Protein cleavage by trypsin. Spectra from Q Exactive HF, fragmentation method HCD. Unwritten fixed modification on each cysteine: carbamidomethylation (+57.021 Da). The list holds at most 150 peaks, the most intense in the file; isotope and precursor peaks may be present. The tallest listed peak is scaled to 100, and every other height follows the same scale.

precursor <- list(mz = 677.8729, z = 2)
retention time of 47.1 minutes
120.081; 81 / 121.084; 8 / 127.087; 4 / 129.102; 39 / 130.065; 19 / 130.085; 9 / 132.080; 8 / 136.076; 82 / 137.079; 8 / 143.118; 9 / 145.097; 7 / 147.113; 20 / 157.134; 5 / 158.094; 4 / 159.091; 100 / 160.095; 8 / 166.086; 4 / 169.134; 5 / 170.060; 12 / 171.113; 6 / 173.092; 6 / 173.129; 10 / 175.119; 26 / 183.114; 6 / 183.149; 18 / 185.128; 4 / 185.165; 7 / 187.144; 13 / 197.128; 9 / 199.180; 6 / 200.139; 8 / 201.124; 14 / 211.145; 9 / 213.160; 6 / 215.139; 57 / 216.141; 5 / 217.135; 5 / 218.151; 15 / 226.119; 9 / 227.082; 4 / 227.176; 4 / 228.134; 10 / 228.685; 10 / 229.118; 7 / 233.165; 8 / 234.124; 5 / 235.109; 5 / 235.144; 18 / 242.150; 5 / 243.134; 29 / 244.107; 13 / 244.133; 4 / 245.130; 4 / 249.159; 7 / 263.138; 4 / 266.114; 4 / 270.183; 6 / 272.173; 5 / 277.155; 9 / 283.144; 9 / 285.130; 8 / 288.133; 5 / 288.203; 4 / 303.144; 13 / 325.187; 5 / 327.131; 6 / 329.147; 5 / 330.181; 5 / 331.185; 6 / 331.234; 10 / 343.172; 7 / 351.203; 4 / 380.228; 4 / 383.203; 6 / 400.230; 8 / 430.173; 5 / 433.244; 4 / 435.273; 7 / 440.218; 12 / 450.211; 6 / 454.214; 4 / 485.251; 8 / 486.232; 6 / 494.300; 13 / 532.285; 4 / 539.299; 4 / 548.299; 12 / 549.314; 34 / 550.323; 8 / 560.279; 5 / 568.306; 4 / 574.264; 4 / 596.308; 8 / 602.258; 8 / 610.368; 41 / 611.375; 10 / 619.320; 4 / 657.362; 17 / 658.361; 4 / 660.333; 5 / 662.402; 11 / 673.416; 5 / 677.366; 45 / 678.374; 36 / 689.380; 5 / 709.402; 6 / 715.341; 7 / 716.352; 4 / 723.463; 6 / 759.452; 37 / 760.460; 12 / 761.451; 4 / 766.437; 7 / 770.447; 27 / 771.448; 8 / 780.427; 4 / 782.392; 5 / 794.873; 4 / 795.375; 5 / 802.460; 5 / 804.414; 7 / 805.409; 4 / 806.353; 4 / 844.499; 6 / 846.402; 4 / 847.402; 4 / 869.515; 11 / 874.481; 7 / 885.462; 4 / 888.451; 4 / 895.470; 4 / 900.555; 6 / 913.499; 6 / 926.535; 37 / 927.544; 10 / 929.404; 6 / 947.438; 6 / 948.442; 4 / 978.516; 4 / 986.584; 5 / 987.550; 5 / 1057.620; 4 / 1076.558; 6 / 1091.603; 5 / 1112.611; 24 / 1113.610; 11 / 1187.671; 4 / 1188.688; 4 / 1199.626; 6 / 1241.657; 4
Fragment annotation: 147.11 y1, 218.15 y2, 331.23 y3, 494.30 y4, 657.36 y5, 770.45 y6, 869.52 y7, 926.54 y8, 1112.61 y9, 1241.66 y10, 243.13 b2, 486.23 b4, 129.10 y1-18, 130.09 y1-17, 200.14 y2-18, 201.12 y2-17, 548.30 y9-17(2+), 215.14 a2, 270.18 internal GVL, 433.24 internal GVLY, 440.22 internal LYY, 136.08 imm(Y), 159.09 imm(W), 137.08 imm(Y) isotope, 160.10 imm(W) isotope, 216.14 a2 isotope, 658.36 y5 isotope, 771.45 y6 isotope, 927.54 y8 isotope, 1113.61 y9 isotope
Call: LEWGVLYYIAK [0.99]
Error: -1.5 ppm | Explained intensity: 37% | Bonds covered: 10 of 10 | Neutral mass: 1353.731 Da | Order not fixed by the main ion series: none